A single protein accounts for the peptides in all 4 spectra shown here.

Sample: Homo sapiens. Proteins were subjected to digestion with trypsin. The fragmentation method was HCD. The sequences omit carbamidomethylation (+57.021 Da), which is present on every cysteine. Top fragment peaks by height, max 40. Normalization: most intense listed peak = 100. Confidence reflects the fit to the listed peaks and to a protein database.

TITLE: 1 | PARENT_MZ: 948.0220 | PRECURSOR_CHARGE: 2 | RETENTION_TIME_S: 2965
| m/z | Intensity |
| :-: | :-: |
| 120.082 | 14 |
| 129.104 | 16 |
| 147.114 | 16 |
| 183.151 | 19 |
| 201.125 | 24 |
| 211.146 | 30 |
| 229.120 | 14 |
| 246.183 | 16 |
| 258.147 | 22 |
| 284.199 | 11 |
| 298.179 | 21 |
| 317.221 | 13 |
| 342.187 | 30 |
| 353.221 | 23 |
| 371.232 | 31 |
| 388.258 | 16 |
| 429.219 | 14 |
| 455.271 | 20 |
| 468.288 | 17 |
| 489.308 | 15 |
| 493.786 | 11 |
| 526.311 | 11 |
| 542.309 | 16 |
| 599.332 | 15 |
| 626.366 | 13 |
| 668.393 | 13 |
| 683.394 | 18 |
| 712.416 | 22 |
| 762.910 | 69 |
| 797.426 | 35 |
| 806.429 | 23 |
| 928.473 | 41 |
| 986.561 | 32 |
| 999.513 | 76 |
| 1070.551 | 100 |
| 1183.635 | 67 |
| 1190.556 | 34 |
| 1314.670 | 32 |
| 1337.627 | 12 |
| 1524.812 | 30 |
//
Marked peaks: 147.114 = y1 +K | 246.183 = y2 +V | 317.221 = y3 +A | 388.258 = y4 +A | 489.308 = y5 +T | 626.366 = y6 +H | 683.394 = y7 +G | 797.426 = y8 +N | 928.473 = y9 +M | 999.513 = y10 +A | 1070.551 = y11 +A | 1183.635 = y12 +L | 1314.670 = y13 +M | 1524.812 = y15 +PL | 762.910 = y15^2+ | 806.429 = y16^2+ +S | 284.199 = b3 +LGI | 371.232 = b4 +S | 468.288 = b5 +P | 712.416 = b7 +LM | 129.104 = y1-H2O | 353.221 = b4-H2O | 183.151 = internal PL-CO | 201.125 = internal IS | 211.146 = internal PL | 258.147 = internal GIS | 298.179 = internal ISP | 342.187 = internal PLM | 429.219 = internal SPLM | 455.271 = internal PLML | 526.311 = internal PLMLA
Matches: {"LGISPLMLAAMNGHTAAVK": 0.99}

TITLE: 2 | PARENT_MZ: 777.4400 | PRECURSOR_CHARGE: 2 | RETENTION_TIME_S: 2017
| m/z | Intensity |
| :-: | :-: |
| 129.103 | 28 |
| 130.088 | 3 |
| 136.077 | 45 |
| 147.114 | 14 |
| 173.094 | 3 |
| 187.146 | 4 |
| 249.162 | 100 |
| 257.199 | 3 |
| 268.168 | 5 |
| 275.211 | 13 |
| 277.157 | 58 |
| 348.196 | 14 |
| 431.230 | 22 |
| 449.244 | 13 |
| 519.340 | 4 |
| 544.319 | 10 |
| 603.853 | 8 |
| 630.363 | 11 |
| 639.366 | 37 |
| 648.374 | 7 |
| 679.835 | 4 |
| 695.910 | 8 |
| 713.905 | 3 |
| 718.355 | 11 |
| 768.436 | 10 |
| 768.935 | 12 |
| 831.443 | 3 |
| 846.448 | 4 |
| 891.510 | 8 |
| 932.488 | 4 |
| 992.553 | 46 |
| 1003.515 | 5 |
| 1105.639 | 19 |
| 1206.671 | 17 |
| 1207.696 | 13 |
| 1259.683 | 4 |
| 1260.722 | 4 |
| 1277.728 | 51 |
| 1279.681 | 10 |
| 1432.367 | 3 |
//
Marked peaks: 147.114 = y1 +K | 275.211 = y2 +K | 519.340 = y4 +ML | 891.510 = y7 +DKE | 992.553 = y8 +T | 1105.639 = y9 +I | 603.853 = y10^2+ +T | 1277.728 = y11 +A | 639.366 = y11^2+ | 695.910 = y12^2+ +I | 277.157 = b2 +YI | 348.196 = b3 +A | 449.244 = b4 +T | 1279.681 = b11 | 129.103 = y1-H2O | 130.088 = y1-NH3 | 257.199 = y2-H2O | 431.230 = b4-H2O | 544.319 = b5-H2O | 249.162 = a2 | 768.436 = precursor-H2O^2+ | 768.935 = precursor-NH3^2+ | 173.094 = internal AT | 136.077 = immonium Y
Matches: {"YIATITDKEMLKK": 0.99}

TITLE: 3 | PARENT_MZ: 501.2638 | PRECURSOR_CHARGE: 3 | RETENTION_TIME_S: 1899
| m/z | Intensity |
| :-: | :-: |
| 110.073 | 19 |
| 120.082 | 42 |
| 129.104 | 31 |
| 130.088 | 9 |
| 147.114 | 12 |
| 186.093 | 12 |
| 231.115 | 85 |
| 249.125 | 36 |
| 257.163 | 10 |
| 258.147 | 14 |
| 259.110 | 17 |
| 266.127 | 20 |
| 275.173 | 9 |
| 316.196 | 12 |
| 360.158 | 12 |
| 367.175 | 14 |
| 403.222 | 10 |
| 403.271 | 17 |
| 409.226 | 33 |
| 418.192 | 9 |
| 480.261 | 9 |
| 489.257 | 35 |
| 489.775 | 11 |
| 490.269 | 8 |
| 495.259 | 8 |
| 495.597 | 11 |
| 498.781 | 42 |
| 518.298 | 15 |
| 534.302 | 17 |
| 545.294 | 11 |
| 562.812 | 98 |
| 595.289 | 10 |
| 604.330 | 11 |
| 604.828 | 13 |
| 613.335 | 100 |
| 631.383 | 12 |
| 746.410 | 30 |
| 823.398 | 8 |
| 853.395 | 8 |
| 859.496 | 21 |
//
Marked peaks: 147.114 = y1 +K | 275.173 = y2 +Q | 403.271 = y3 +K | 518.298 = y4 +D | 631.383 = y5 +I | 316.196 = y5^2+ | 746.410 = y6 +D | 859.496 = y7 +I | 498.781 = y8^2+ +H | 534.302 = y9^2+ +A | 562.812 = y10^2+ +G | 613.335 = y11^2+ +T | 409.226 = y11^3+ | 129.104 = y1-H2O | 130.088 = y1-NH3 | 257.163 = y2-H2O | 258.147 = y2-NH3 | 489.775 = y8-H2O^2+ | 490.269 = y8-NH3^2+ | 604.330 = y11-H2O^2+ | 604.828 = y11-NH3^2+ | 259.110 = b2-H2O | 360.158 = b3-H2O | 853.395 = b8-H2O | 249.125 = a2 | 495.259 = precursor-H2O^3+ | 266.127 = internal GAH | 367.175 = internal TGAH | 110.073 = immonium H | 120.082 = immonium F | 495.597 = precursor-H2O^3+ M+1
Matches: {"EFTGAHIDIDKQK": 0.99}

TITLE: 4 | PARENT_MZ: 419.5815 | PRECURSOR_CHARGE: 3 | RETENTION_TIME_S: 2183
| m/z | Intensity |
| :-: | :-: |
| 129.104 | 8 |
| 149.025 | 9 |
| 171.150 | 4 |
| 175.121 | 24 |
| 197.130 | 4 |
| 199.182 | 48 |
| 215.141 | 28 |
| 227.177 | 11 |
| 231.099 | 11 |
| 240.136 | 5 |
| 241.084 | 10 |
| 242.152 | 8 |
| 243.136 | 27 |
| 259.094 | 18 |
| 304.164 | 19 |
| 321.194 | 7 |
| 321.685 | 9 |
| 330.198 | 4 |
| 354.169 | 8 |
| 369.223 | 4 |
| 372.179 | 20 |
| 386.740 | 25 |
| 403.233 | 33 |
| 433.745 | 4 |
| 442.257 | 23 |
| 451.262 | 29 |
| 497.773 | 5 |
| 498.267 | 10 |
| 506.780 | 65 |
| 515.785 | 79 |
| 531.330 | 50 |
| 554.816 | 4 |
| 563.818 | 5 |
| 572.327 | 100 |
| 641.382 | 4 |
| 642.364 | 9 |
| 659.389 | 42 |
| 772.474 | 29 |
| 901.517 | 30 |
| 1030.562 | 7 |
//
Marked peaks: 175.121 = y1 +R | 304.164 = y2 +E | 403.233 = y3 +V | 531.330 = y4 +K | 659.389 = y5 +Q | 330.198 = y5^2+ | 772.474 = y6 +L | 386.740 = y6^2+ | 901.517 = y7 +E | 451.262 = y7^2+ | 1030.562 = y8 +E | 515.785 = y8^2+ | 572.327 = y9^2+ +L | 227.177 = b2 +IL | 641.382 = y5-H2O | 642.364 = y5-NH3 | 321.194 = y5-H2O^2+ | 321.685 = y5-NH3^2+ | 442.257 = y7-H2O^2+ | 506.780 = y8-H2O^2+ | 563.818 = y9-NH3^2+ | 199.182 = a2 | 215.141 = internal LE-CO | 231.099 = internal EE-CO | 241.084 = internal EE-H2O | 242.152 = internal LQ | 243.136 = internal LE | 259.094 = internal EE | 354.169 = internal LEE-H2O | 372.179 = internal LEE
Matches: {"ILEELQKVER": 0.99}

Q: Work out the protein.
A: Ankyrin repeat domain-containing protein 17 (ANKRD17, O75179).